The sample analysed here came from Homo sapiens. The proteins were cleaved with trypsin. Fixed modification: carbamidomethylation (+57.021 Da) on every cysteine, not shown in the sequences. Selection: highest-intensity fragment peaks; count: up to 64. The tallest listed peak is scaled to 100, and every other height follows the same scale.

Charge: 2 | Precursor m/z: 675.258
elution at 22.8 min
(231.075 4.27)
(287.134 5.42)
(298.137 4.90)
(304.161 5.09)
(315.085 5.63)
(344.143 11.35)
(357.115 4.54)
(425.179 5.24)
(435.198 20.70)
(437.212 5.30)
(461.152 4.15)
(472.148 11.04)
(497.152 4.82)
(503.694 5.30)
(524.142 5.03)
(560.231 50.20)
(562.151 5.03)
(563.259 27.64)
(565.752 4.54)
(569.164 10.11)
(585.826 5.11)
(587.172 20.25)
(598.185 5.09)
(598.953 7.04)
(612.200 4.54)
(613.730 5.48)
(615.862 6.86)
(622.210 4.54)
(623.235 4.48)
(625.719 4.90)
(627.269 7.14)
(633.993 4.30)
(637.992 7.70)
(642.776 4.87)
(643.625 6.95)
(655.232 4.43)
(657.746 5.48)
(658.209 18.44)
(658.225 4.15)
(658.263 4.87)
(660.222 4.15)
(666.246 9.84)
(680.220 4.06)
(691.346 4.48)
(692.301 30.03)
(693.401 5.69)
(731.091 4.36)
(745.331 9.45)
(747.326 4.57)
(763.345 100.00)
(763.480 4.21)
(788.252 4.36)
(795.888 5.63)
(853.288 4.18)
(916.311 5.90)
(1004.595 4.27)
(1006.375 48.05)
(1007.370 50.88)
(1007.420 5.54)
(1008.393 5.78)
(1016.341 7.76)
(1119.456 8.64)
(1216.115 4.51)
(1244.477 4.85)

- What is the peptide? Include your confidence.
  DDLY[Phospho]AEQMER, probability 99%

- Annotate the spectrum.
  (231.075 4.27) [unassigned]
(287.134 5.42) [y2-NH3]
(298.137 4.90) [unassigned]
(304.161 5.09) [y2]
(315.085 5.63) [unassigned]
(344.143 11.35) [b3]
(357.115 4.54) [unassigned]
(425.179 5.24) [unassigned]
(435.198 20.70) [y3]
(437.212 5.30) [unassigned]
(461.152 4.15) [unassigned]
(472.148 11.04) [int DLY[Phospho]]
(497.152 4.82) [unassigned]
(503.694 5.30) [y7²⁺]
(524.142 5.03) [unassigned]
(560.231 50.20) [y8²⁺]
(562.151 5.03) [unassigned]
(563.259 27.64) [y4]
(565.752 4.54) [unassigned]
(569.164 10.11) [b4-H2O]
(585.826 5.11) [unassigned]
(587.172 20.25) [b4]
(598.185 5.09) [unassigned]
(598.953 7.04) [unassigned]
(612.200 4.54) [unassigned]
(613.730 5.48) [unassigned]
(615.862 6.86) [unassigned]
(622.210 4.54) [unassigned]
(623.235 4.48) [unassigned]
(625.719 4.90) [unassigned]
(627.269 7.14) [unassigned]
(633.993 4.30) [unassigned]
(637.992 7.70) [unassigned]
(642.776 4.87) [unassigned]
(643.625 6.95) [unassigned]
(655.232 4.43) [unassigned]
(657.746 5.48) [unassigned]
(658.209 18.44) [b5]
(658.225 4.15) [unassigned]
(658.263 4.87) [unassigned]
(660.222 4.15) [unassigned]
(666.246 9.84) [precursor-H2O²⁺]
(680.220 4.06) [unassigned]
(691.346 4.48) [unassigned]
(692.301 30.03) [y5]
(693.401 5.69) [unassigned]
(731.091 4.36) [unassigned]
(745.331 9.45) [y6-H2O]
(747.326 4.57) [unassigned]
(763.345 100.00) [y6]
(763.480 4.21) [unassigned]
(788.252 4.36) [unassigned]
(795.888 5.63) [unassigned]
(853.288 4.18) [unassigned]
(916.311 5.90) [unassigned]
(1004.595 4.27) [unassigned]
(1006.375 48.05) [y7]
(1007.370 50.88) [y7 isotope]
(1007.420 5.54) [unassigned]
(1008.393 5.78) [unassigned]
(1016.341 7.76) [unassigned]
(1119.456 8.64) [y8]
(1216.115 4.51) [unassigned]
(1244.477 4.85) [unassigned]

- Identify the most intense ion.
  m/z 763.345 represents y6, namely the last 6 residues (AEQMER), charge 1+.

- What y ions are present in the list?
  y2, y3, y4, y5, y6, y7 and y8.